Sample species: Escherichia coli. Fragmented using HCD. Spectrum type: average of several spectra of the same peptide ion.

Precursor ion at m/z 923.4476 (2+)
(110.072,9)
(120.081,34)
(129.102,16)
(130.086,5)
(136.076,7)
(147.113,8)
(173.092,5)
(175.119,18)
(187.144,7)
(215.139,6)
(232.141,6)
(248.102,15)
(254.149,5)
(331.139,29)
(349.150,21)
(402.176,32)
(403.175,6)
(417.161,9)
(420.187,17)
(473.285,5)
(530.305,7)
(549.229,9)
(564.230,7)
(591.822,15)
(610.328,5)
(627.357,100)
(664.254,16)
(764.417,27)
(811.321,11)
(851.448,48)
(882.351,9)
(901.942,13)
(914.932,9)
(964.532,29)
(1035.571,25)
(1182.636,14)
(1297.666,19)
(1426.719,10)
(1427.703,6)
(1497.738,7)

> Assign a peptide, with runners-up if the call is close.
(+43.01)-GFTAEDFALSHPGGALGR
Confidence: 0.99

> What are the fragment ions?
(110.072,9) [Imm-H]
(120.081,34) [Imm-F]
(129.102,16) [?]
(130.086,5) [?]
(136.076,7) [?]
(147.113,8) [?]
(173.092,5) [int TA]
(175.119,18) [y1]
(187.144,7) [?]
(215.139,6) [?]
(232.141,6) [y2]
(248.102,15) [b2]
(254.149,5) [?]
(331.139,29) [b3-H2O]
(349.150,21) [b3]
(402.176,32) [b4-H2O]
(403.175,6) [b4-H2O 13C]
(417.161,9) [int TAED]
(420.187,17) [b4]
(473.285,5) [y5]
(530.305,7) [y6]
(549.229,9) [b5]
(564.230,7) [?]
(591.822,15) [y12 2+]
(610.328,5) [y7-NH3]
(627.357,100) [y7]
(664.254,16) [b6]
(764.417,27) [y8]
(811.321,11) [b7]
(851.448,48) [y9]
(882.351,9) [?]
(901.942,13) [?]
(914.932,9) [precursor-NH3 2+]
(964.532,29) [y10]
(1035.571,25) [y11]
(1182.636,14) [y12]
(1297.666,19) [y13]
(1426.719,10) [y14]
(1427.703,6) [y14 13C]
(1497.738,7) [y15]

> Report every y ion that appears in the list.
y1, y2, y5, y6, y7, y8, y9, y10, y11, y12, y13, y14 and y15.

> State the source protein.
Arabinose 5-phosphate isomerase KdsD (kdsD, P45395), residues 183 to 200.

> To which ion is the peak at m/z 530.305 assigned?
m/z 530.305 is y6: the last 6 residues (GGALGR), charge 1+.

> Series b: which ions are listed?
b2, b3, b4, b5, b6 and b7.